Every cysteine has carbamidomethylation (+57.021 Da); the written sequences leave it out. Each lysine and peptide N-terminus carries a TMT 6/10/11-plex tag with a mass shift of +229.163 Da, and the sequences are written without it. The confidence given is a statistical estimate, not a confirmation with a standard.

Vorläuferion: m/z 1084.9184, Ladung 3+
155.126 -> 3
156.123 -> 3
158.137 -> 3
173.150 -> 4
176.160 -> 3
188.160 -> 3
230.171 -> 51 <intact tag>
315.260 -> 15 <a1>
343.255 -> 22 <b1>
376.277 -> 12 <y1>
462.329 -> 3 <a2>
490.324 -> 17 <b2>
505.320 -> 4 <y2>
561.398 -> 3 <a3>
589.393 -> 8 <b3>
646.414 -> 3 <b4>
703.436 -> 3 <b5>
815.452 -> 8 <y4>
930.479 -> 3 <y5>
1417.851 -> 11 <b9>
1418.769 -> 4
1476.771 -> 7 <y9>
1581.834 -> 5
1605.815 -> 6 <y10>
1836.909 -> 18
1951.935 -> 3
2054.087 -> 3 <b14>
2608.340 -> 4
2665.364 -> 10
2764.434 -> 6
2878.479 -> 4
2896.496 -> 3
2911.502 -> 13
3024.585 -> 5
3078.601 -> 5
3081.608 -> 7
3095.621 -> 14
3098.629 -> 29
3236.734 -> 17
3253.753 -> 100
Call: IFVGGIKEDTEEYNLRDYFEK (confident, 99%)
Molecular formula: C141[13C]12H233N30[15N]3O44; Monoisotopic mass: 3251.7323 Da; Mass error: +0.3 ppm; Bonds covered: 13 of 20; Organism: Homo sapiens; Neutral mass: 3251.733 Da

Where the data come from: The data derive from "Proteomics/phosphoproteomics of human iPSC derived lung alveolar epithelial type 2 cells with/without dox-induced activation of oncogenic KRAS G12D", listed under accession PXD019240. Sample species: Homo sapiens. Sample conditions: strain: iPSC line with NKX2-1 GFP and SFTPC tdTomato reporters; material: iPSC-derived alveolar epithelial type 2 cells; genotype: doxycycline-inducible KRAS G12D in AAVS1; extract: whole proteome; tmt mix: doxycycline vs vehicle. Proteolytic enzyme: trypsin. These spectra were measured on Q Exactive HF-X. Note that fragments of known charge are reported as if singly charged.